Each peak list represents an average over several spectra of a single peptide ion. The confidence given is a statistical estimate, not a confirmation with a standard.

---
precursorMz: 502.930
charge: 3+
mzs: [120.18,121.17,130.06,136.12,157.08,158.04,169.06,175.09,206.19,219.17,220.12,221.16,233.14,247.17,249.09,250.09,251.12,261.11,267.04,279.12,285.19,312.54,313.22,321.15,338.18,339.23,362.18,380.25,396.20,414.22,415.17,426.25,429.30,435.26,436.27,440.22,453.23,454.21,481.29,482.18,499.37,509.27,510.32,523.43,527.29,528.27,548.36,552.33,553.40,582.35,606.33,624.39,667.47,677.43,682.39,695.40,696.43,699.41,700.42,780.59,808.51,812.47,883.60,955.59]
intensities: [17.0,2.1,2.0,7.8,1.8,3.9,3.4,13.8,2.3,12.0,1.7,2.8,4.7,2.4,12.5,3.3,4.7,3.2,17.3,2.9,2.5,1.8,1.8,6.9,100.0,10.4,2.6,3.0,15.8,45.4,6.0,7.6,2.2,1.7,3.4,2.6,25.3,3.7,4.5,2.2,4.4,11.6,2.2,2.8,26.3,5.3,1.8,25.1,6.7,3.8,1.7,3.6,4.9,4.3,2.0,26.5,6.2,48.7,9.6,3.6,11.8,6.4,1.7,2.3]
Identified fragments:
mz,ion
175.09,y1
338.18,y2
453.23,y3
552.33,y4
699.41,y5
812.47,y6
883.60,y7
267.04,b2
414.22,b3
527.29,b4
624.39,b5
695.40,b6
808.51,b7
955.59,b8
321.15,y2-NH3
682.39,y5-NH3
249.09,b2-H2O
396.20,b3-H2O
509.27,b4-H2O
677.43,b6-H2O
120.18,imm. F
136.12,imm. Y
415.17,b3 isotope
454.21,y3 isotope
510.32,b4-H2O isotope
528.27,b4 isotope
553.40,y4 isotope
696.43,b6 isotope
700.42,y5 isotope
Best match: EHFLPAIFVDYR
Conf.: very strong
Explained intensity: 79% | Backbone bonds with an ion: 10 of 11 | Stretches of unproven order: E1-H2

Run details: The origin of the sample is Zea mays. Fragmentation | HCD. Fragment masses are of low resolution, good to about 0.5 m/z.